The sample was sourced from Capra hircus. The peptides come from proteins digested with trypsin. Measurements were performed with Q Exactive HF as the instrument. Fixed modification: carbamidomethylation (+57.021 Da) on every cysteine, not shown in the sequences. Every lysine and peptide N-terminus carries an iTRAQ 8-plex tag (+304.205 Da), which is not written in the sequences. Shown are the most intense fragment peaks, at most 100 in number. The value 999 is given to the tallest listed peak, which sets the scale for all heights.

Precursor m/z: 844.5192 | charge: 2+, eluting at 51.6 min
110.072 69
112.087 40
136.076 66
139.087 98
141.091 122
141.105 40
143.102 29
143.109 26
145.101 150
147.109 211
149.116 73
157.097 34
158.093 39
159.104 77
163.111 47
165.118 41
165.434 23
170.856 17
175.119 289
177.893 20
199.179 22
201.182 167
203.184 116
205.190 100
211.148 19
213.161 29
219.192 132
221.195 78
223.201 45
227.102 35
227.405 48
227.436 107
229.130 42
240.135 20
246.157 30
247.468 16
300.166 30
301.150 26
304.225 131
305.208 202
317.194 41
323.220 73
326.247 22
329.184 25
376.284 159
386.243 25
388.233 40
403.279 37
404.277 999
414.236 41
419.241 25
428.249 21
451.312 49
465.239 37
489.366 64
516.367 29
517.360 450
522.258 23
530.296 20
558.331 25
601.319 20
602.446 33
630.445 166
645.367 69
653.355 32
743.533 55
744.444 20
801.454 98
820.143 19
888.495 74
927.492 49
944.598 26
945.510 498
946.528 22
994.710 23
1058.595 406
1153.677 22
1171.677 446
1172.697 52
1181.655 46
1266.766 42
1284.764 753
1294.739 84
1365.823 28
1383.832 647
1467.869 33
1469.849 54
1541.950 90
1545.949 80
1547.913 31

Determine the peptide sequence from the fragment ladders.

Since the precursor at m/z 844.5192 has charge 2+, its neutral mass is 1687.024 Da.

From the C-terminus, the y series, with water plus one proton (19.018) as its origin:
y1 175.119: +156.101 = R
y2 246.157: +71.038 = A
y3 317.194: +71.037 = A
y4 388.233: +71.039 = A
y6 558.331: +170.098 = a gap (could be A + V, or G + L/I, in either order)
y7 645.367: +87.036 = S
y8 744.444: +99.077 = V
y9 801.454: +57.010 = G
y10 888.495: +87.041 = S
y11 945.510: +57.015 = G
y12 1058.595: +113.085 = L/I
y13 1171.677: +113.082 = L/I
y14 1284.764: +113.087 = L/I
From the last y ion to the intact peptide (MH+): 403.27 = V with the terminal +304.21

b ions: N-terminus first, starting mass one proton (1.007):
b1 404.277: +403.270 = V with the terminal +304.21
b2 517.360: +113.083 = L/I
b3 630.445: +113.085 = L/I
b4 743.533: +113.088 = L/I
b? 944.598: +201.065 = a gap (could be N + S, in either order)

Reading, N- to C-terminus: VLLLGSGVS[gap 170.098]AAAR (unresolved stretches are given as masses). Mass does not tell L from I, so L stands for either.

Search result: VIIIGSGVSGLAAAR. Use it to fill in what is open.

- GL: calculated 170.106, observed 170.098
Peptide mass: 1687.030 Da (calculated).

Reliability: 99%
Peak labels: 112.087 is imm R-NH3, 157.097 is internal-GV, 158.093 is y1-NH3, 175.119 is y1, 229.130 is y2-NH3, 246.157 is y2, 300.166 is y3-NH3, 301.150 is internal-GSGV, 317.194 is y3, 329.184 is internal-SGLA, 376.284 is a1, 388.233 is y4, 404.277 is b1, 489.366 is a2, 517.360 is b2, 558.331 is y6, 602.446 is a3, 630.445 is b3, 645.367 is y7, 743.533 is b4, 744.444 is y8, 801.454 is y9, 888.495 is y10, 927.492 is y11-H2O, 944.598 is b7, 945.510 is y11, 1058.595 is y12, 1153.677 is y13-H2O, 1171.677 is y13, 1266.766 is y14-H2O, 1284.764 is y14